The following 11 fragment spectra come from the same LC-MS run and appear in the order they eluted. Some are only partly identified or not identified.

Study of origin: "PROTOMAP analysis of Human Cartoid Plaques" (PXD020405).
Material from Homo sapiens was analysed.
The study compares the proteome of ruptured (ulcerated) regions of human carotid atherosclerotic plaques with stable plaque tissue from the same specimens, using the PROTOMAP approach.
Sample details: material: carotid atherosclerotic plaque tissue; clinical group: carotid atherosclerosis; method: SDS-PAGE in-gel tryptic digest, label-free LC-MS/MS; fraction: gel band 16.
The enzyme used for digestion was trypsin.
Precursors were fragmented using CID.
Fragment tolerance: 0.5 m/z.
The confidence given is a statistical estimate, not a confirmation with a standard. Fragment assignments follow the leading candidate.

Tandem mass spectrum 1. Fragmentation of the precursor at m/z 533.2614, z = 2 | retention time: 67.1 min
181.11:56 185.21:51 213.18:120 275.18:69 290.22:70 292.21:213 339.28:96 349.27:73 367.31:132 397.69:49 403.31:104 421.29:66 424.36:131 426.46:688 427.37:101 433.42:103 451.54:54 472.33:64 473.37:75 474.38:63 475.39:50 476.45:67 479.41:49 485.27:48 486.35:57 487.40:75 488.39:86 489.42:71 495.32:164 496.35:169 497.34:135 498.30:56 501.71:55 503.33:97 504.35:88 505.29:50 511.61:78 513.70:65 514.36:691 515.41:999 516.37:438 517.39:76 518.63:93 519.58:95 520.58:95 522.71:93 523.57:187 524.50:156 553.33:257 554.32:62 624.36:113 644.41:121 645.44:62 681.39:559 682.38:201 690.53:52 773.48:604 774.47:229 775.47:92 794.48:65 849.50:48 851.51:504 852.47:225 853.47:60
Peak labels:
| m/z | ion |
|---|---|
| 349.27 | y3 +SDK |
| 496.35 | y4 +F |
| 553.33 | y5 +G |
| 624.36 | y6 +A |
| 681.39 | y7 +G |
| 794.48 | y8 +L |
| 433.42 | y9^2 +A |
| 367.31 | b4-H2O |
| 495.32 | b6-H2O |
| 424.36 | b5-H2O or y9-H2O^2 |
| 554.32 | y5 iso1 |
| 682.38 | y7 iso1 |
Possible peptides:
  EAALGAGFSDK (90%)

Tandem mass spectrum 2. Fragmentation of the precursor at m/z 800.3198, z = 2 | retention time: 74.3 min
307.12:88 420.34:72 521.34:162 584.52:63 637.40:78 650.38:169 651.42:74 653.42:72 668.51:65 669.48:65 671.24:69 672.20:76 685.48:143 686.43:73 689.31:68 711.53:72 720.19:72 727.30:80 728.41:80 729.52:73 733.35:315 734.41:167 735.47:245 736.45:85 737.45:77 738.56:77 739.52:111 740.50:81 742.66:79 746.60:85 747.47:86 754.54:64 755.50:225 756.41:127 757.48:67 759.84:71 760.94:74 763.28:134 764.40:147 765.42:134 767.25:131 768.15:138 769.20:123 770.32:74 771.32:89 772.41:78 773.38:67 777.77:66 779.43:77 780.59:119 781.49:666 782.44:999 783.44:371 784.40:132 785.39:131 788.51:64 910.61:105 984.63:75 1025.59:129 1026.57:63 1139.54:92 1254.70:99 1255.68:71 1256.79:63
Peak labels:
| m/z | ion |
|---|---|
| 307.12 | y2 +C[+57.0215]K |
| 420.34 | y3 +L |
| 521.34 | y4 +T |
| 650.38 | y5 +E |
| 910.61 | y7 +IM[+15.9949] |
| 1025.59 | y8 +D |
| 1139.54 | y9 +N |
| 1254.70 | y10 +D |
| 685.48 | y11^2 +D |
| 689.31 | b6 |
| 779.43 | y6-H2O |
| 671.24 | b6-H2O |
| 672.20 | b6-NH3 |
| 651.42 | y5 iso1 |
| 1026.57 | y8 iso1 |
| 1255.68 | y10 iso1 |
Possible peptides:
  NDDDNDIM[+15.9949]ETLC[+57.0215]K as its M+1 isotope (99%)

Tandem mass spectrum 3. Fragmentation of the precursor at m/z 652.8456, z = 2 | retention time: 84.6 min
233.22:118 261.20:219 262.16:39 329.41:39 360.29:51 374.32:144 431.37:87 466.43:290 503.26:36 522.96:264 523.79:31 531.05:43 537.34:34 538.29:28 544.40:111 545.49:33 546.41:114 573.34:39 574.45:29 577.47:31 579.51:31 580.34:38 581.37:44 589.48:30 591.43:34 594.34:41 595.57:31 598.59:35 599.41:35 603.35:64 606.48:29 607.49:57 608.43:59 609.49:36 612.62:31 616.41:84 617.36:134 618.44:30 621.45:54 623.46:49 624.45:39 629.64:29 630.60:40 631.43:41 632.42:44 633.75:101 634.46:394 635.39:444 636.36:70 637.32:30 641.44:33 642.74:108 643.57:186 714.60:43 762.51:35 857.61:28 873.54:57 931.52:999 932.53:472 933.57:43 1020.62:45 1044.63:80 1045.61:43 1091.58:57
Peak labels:
| m/z | ion |
|---|---|
| 616.41 | y5 |
| 931.52 | y8 +EN[+0.9840]A |
| 466.43 | y8^2 |
| 374.32 | b3 +MKN |
| 503.26 | b4 +E |
| 599.41 | y5-NH3 |
Possible peptides:
  MKNEN[+0.9840]ADKLLK (25%)
  something unlisted (75%)

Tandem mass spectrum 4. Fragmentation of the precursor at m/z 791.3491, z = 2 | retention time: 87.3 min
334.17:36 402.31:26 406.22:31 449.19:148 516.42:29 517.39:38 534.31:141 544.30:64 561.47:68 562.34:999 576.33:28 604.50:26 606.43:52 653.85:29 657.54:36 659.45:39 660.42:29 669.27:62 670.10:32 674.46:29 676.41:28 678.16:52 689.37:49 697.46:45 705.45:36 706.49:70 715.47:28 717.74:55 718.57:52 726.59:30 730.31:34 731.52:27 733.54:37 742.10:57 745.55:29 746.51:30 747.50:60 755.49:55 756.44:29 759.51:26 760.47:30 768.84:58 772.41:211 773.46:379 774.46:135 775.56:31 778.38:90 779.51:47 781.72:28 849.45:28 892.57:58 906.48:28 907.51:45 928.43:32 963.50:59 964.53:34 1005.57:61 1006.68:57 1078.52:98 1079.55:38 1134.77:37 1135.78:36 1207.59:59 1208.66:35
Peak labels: -
Possible peptides: no confident match

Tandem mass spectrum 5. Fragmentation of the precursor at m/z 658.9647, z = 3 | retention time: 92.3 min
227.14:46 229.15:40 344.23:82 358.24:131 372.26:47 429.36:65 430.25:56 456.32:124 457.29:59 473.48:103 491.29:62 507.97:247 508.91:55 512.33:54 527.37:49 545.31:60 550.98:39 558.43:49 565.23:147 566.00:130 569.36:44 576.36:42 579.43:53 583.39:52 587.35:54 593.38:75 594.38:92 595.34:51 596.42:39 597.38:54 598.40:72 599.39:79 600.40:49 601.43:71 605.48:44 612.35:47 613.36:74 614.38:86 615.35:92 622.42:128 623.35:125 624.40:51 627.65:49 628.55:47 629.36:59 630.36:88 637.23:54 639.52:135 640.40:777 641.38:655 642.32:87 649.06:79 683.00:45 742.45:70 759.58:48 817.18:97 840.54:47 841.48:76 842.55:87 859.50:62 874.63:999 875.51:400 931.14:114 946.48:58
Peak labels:
| m/z | ion |
|---|---|
| 615.35 | b5 |
| 358.24 | a3 |
Possible peptides:
  QTRNDEQSGDGSRHSGSR as its M+1 isotope (35%)
  something unlisted (65%)

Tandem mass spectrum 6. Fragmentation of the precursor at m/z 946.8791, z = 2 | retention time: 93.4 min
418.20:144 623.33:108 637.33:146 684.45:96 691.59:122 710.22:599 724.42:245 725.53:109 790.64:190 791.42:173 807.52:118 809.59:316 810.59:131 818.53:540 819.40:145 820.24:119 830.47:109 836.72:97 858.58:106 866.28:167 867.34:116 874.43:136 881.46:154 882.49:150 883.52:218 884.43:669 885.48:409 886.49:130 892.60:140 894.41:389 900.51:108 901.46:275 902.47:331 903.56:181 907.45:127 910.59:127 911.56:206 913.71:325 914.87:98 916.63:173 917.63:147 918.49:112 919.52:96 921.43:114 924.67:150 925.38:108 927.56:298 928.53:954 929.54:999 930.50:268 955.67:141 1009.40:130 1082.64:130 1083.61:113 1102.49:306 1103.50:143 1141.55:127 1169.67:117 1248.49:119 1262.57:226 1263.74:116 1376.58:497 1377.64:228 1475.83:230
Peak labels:
| m/z | ion |
|---|---|
| 637.33 | y5 |
| 724.42 | y6 +S |
| 884.43 | y7 +C[+57.0215] |
| 1102.49 | y9 +FA |
| 1262.57 | y10 +C[+57.0215] |
| 1376.58 | y11 +N |
| 818.53 | y13^2 +C[+57.0215]V |
| 911.56 | y14^2 +W |
| 418.20 | b3 +AWC[+57.0215] |
| 1009.40 | b8 |
| 902.47 | y14-H2O^2 |
| 921.43 | b7-NH3 |
| 1141.55 | a9 |
| 725.53 | y6 iso1 |
| 885.48 | y7 iso1 |
| 1103.50 | y9 iso1 |
| 1263.74 | y10 iso1 |
| 1377.64 | y11 iso1 |
Possible peptides:
  AWC[+57.0215]VNC[+57.0215]FAC[+57.0215]STC[+71.0371]NTK (70%)
  something unlisted (30%)

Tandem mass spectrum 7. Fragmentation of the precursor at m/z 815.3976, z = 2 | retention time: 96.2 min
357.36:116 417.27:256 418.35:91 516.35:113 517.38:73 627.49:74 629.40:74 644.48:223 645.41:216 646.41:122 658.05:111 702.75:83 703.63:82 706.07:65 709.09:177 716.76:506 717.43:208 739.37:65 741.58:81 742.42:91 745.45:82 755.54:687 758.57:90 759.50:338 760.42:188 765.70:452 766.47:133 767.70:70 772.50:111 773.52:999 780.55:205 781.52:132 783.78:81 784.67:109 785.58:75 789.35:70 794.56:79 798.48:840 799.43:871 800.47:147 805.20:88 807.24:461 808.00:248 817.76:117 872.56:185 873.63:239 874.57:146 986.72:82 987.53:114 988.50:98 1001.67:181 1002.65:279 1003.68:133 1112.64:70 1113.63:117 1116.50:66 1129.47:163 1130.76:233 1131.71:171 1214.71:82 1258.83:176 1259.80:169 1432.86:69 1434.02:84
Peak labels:
| m/z | ion |
|---|---|
| 417.27 | y3 +LER |
| 516.35 | y4 +V |
| 644.48 | y5 +Q |
| 759.50 | y6 +D |
| 872.56 | y7 +L |
| 1001.67 | y8 +E |
| 716.76 | y11^2 +C[+71.0371]QQ |
| 627.49 | y5-NH3 |
| 742.42 | y6-NH3 |
| 1112.64 | y9-NH3 |
| 418.35 | y3 iso1 |
| 760.42 | y6 iso1 |
Possible peptides:
  TPC[+71.0371]QQELDQVLER (70%)
  something unlisted (30%)

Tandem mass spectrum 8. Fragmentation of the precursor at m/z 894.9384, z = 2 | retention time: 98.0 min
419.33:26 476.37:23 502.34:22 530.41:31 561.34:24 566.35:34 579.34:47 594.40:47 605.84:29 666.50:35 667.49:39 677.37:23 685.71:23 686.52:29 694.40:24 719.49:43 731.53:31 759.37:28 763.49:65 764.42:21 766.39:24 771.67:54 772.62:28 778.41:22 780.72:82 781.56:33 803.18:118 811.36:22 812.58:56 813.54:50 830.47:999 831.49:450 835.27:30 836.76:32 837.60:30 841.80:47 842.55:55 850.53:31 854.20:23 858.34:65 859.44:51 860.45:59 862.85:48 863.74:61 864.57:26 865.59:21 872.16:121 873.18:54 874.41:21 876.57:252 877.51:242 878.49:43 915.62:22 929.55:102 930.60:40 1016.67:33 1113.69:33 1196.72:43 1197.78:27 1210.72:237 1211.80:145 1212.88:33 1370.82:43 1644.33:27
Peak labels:
| m/z | ion |
|---|---|
| 502.34 | y4 |
| 719.49 | y6 +GC[+57.0215] |
| 929.55 | y8 +PL |
| 1016.67 | y9 +S |
| 1113.69 | y10 +P |
| 1210.72 | y11 +P |
| 605.84 | y11^2 |
| 1370.82 | y12 +C[+57.0215] |
| 759.37 | y13^2 +M[+15.9949] |
| 803.18 | y14^2 +S |
| 419.33 | b4 |
| 579.34 | b5 +C[+57.0215] |
| 860.45 | b8 +PPS |
| 561.34 | b5-H2O |
| 842.55 | b8-H2O |
| 930.60 | y8 iso1 |
| 1211.80 | y11 iso1 |
Possible peptides:
  ALSM[+15.9949]C[+57.0215]PPSPLGC[+57.0215]E[+14.0157]LVK (85%)
  something unlisted (15%)

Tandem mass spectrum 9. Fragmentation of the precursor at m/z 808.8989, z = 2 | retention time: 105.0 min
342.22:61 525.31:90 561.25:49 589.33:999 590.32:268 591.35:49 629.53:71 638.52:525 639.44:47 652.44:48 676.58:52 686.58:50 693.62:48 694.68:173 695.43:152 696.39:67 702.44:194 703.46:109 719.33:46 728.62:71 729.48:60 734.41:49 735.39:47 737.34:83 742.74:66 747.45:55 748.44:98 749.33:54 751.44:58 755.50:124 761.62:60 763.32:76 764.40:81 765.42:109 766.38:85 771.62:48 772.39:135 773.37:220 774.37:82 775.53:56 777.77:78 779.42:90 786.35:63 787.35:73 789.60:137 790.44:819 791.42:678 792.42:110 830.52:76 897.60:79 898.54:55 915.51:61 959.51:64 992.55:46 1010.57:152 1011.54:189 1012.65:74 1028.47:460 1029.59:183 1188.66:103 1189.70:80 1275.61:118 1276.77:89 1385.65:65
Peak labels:
| m/z | ion |
|---|---|
| 589.33 | y5 |
| 702.44 | y6 +L |
| 830.52 | y7 +Q |
| 959.51 | y8 +E |
| 1188.66 | y10 +NN[+0.9840] |
| 1275.61 | y11 +S |
| 638.52 | y11^2 |
| 751.44 | y13^2 +LI |
| 342.22 | b3 +DLI |
| 787.35 | b7 |
| 915.51 | b8 +Q |
| 1028.47 | b9 +L |
| 1385.65 | b12 +PM[+15.9949]L |
| 525.31 | b5-H2O |
| 1010.57 | b9-H2O |
| 1011.54 | b9-NH3 |
| 590.32 | y5 iso1 |
| 703.46 | y6 iso1 |
| 1012.65 | b9-NH3 iso1 |
| 1029.59 | b9 iso1 |
| 1189.70 | y10 iso1 |
| 1276.77 | y11 iso1 |
Possible peptides:
  DLISNN[+0.9840]EQLPM[+15.9949]LGR (70%)
  DLISN[+0.9840]NEQLPM[+15.9949]LGR (25%)

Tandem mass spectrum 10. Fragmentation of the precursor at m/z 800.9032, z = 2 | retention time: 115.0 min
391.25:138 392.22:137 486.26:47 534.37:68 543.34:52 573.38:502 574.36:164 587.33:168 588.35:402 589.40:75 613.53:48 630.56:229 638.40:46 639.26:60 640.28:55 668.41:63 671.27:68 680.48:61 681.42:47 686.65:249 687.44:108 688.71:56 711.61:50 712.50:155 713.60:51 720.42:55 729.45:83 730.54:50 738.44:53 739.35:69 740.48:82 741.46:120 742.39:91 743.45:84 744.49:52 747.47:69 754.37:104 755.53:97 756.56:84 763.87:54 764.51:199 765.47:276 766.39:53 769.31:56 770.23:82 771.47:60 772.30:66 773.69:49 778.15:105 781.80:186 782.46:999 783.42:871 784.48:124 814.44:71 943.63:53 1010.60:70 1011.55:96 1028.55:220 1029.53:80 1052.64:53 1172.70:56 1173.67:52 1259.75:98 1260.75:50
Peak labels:
| m/z | ion |
|---|---|
| 573.38 | y5 |
| 686.65 | y6 +L |
| 814.44 | y7 +Q |
| 943.63 | y8 +E |
| 1172.70 | y10 +NN[+0.9840] |
| 1259.75 | y11 +S |
| 543.34 | b5 |
| 1028.55 | b9 |
| 668.41 | y6-H2O |
| 769.31 | b7-H2O |
| 1010.60 | b9-H2O |
| 1011.55 | b9-NH3 |
| 630.56 | y11^2 or a6 |
| 574.36 | y5 iso1 |
| 1029.53 | b9 iso1 |
| 1173.67 | y10 iso1 |
| 1260.75 | y11 iso1 |
Possible peptides:
  DLISNN[+0.9840]EQLPMLGR (65%)
  DLISN[+0.9840]NEQLPMLGR (35%)

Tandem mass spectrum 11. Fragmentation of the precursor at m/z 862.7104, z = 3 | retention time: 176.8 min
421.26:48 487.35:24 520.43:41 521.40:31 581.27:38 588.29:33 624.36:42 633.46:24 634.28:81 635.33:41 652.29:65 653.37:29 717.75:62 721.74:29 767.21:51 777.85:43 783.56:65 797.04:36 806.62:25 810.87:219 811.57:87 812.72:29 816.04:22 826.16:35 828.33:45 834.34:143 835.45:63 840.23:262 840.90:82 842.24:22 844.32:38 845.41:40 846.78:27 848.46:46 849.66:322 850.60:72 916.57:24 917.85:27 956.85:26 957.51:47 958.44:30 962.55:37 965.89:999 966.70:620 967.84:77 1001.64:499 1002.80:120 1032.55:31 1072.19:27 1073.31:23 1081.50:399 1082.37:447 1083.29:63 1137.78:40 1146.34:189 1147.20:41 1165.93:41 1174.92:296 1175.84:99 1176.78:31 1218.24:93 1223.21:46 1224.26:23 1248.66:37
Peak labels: -
Possible peptides: no reliable match